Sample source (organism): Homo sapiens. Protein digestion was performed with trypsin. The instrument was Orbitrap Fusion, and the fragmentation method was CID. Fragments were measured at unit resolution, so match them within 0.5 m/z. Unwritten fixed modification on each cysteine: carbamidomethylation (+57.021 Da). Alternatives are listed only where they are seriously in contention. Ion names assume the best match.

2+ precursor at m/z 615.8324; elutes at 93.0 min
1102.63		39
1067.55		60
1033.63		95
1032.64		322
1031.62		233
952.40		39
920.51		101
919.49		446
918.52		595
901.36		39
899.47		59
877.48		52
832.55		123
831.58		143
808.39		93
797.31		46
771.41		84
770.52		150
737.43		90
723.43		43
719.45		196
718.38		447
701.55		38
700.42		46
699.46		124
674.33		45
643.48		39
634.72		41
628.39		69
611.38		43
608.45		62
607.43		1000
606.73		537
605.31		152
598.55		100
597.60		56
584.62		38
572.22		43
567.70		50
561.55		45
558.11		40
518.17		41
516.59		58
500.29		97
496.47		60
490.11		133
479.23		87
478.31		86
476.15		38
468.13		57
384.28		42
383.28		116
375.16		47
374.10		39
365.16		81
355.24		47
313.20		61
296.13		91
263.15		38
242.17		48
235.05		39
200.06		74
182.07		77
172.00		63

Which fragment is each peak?
mz,ion
918.52,y8
606.73,prec-H2O²⁺
718.38,y6
919.49,y8 M+1
1031.62,y9
719.45,y6 M+1
605.31,y5
831.58,y7
490.11,y4
383.28,b4-NH3
296.13,b3-NH3
182.07,b2-H2O
200.06,b2
313.20,b3
1067.55,b10-NH3
375.16,y3
723.43,b7-H2O
384.28,b4-NH3 M+1
1102.63,y10

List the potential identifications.
- QAISLLDDLDK [99%]

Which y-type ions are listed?
y3, y4, y5, y6, y7, y8, y9 and y10.